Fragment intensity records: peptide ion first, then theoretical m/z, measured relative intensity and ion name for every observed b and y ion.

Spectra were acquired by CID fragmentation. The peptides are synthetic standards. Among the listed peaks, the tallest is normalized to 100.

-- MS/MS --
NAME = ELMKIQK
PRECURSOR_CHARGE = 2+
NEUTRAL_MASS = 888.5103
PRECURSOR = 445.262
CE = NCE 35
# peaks
{147.113, 23} "y1"
{243.134, 21} "b2"
{251.638, 1} "b4^2"
{258.679, 15} "y4^2"
{275.171, 16} "y2"
{308.180, 1} "b5^2"
{324.199, 19} "y5^2"
{372.210, 3} "b6^2"
{374.174, 4} "b3"
{380.741, 43} "y6^2"
{388.255, 47} "y3"
{502.269, 4} "b4"
{516.350, 48} "y4"
{615.353, 8} "b5"
{647.391, 100} "y5"
{743.412, 34} "b6"
{760.475, 3} "y6"

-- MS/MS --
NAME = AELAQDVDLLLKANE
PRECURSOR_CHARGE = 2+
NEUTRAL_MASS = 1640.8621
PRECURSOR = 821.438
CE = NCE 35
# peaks
{262.103, 7} "y2"
{314.171, 11} "b3"
{333.140, 11} "y3"
{385.208, 7} "b4"
{458.261, 1} "y8^2"
{461.235, 96} "y4"
{507.795, 1} "y9^2"
{513.267, 8} "b5"
{565.309, 1} "y10^2"
{574.320, 56} "y5"
{628.294, 12} "b6"
{629.338, 6} "y11^2"
{655.372, 8} "b12^2"
{664.856, 5} "y12^2"
{687.404, 46} "y6"
{690.890, 12} "b13^2"
{721.398, 8} "y13^2"
{727.362, 17} "b7"
{747.912, 46} "b14^2"
{800.488, 16} "y7"
{842.389, 13} "b8"
{915.515, 42} "y8"
{955.473, 33} "b9"
{1014.583, 17} "y9"
{1068.557, 58} "b10"
{1129.610, 27} "y10"
{1181.641, 100} "b11"
{1257.668, 17} "y11"
{1309.736, 31} "b12"
{1328.706, 10} "y12"
{1380.773, 43} "b13"
{1441.790, 2} "y13"
{1494.816, 1} "b14"

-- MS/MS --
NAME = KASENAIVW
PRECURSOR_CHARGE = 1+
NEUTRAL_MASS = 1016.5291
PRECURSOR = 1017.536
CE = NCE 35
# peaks
{287.171, 1} "b3"
{304.166, 1} "y2"
{416.214, 2} "b4"
{417.250, 1} "y3"
{488.287, 1} "y4"
{530.257, 3} "b5"
{601.294, 8} "b6"
{602.330, 1} "y5"
{714.378, 43} "b7"
{731.372, 1} "y6"
{813.446, 100} "b8"
{818.404, 1} "y7"
{889.441, 1} "y8"

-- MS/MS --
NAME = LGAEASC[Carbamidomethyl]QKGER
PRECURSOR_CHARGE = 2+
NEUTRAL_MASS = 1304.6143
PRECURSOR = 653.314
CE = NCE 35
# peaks
{242.150, 3} "b3"
{304.162, 5} "y2"
{361.183, 47} "y3"
{371.193, 11} "b4"
{389.187, 1} "y6^2"
{432.703, 6} "y7^2"
{442.230, 9} "b5"
{468.222, 30} "y8^2"
{489.278, 20} "y4"
{529.262, 5} "b6"
{532.743, 29} "y9^2"
{566.259, 2} "b11^2"
{568.262, 61} "y10^2"
{596.772, 49} "y11^2"
{617.337, 22} "y5"
{689.292, 6} "b7"
{777.367, 37} "y6"
{817.351, 10} "b8"
{864.399, 100} "y7"
{935.436, 85} "y8"
{945.446, 18} "b9"
{1002.467, 6} "b10"
{1064.479, 13} "y9"
{1131.510, 46} "b11"
{1135.516, 7} "y10"
{1192.537, 2} "y11"

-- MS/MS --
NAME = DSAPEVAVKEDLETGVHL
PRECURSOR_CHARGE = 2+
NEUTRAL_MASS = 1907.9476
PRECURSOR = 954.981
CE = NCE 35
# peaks
{269.161, 4} "y2"
{274.103, 1} "b3"
{368.229, 3} "y3"
{371.156, 1} "b4"
{425.251, 6} "y4"
{449.237, 1} "b9^2"
{500.199, 3} "b5"
{526.298, 18} "y5"
{571.272, 3} "b11^2"
{599.267, 6} "b6"
{655.341, 8} "y6"
{670.304, 8} "b7"
{692.336, 4} "b13^2"
{705.385, 16} "y13^2"
{768.425, 24} "y7"
{769.373, 24} "b8"
{771.370, 5} "b15^2"
{818.433, 100} "y15^2"
{853.952, 23} "y16^2"
{883.452, 15} "y8"
{889.434, 89} "b17^2"
{897.468, 72} "b9"
{1012.495, 27} "y9"
{1026.510, 8} "b10"
{1140.589, 46} "y10"
{1141.537, 52} "b11"
{1239.658, 25} "y11"
{1254.621, 4} "b12"
{1310.695, 34} "y12"
{1383.664, 8} "b13"
{1409.763, 7} "y13"
{1484.712, 3} "b14"
{1538.806, 1} "y14"
{1541.733, 2} "b15"
{1635.859, 4} "y15"
{1640.801, 22} "b16"
{1706.896, 1} "y16"